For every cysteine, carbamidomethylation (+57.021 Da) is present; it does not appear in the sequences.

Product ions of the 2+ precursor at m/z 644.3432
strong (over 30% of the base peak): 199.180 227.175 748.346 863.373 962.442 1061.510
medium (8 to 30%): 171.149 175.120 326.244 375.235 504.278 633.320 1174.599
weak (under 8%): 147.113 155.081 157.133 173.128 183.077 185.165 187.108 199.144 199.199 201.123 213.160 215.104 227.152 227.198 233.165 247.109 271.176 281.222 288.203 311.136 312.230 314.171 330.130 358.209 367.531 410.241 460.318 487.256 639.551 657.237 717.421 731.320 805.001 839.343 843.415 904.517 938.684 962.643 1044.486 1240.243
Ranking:
- ILVVDDEESIR | 0.99
Modifications: none
Elemental formula: C55H94N14O21
Calculated monoisotopic mass: 1286.6718 Da
Intensity explained: 94%
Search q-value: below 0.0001
Neutral mass: 1286.672 Da
Annotation:
m/z 171.149: int. VV-CO
m/z 173.128: int. SI-CO
m/z 175.120: y1
m/z 185.165: int. LV-CO
m/z 187.108: int. VD-CO
m/z 199.144: int. VV
m/z 199.180: a2
m/z 201.123: int. SI
m/z 213.160: int. LV
m/z 215.104: int. VD
m/z 227.175: b2
m/z 271.176: y2-NH3
m/z 288.203: y2
m/z 312.230: int. LVV
m/z 314.171: int. VVD
m/z 326.244: b3
m/z 330.130: int. VDD
m/z 358.209: y3-NH3
m/z 375.235: y3
m/z 487.256: y4-NH3
m/z 504.278: y4
m/z 633.320: y5
m/z 731.320: y6-NH3
m/z 748.346: y6
m/z 863.373: y7
m/z 962.442: y8
m/z 1044.486: y9-NH3
m/z 1061.510: y9
m/z 1174.599: y10

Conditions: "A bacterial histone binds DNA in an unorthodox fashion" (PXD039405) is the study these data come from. The sample: organism: Bdellovibrio bacteriovorus; material: cells; extract: whole cell extract; method: Q Exactive, HCD, 120 min gradient. The protein sample was treated with trypsin for digestion. Ions fragmented via HCD.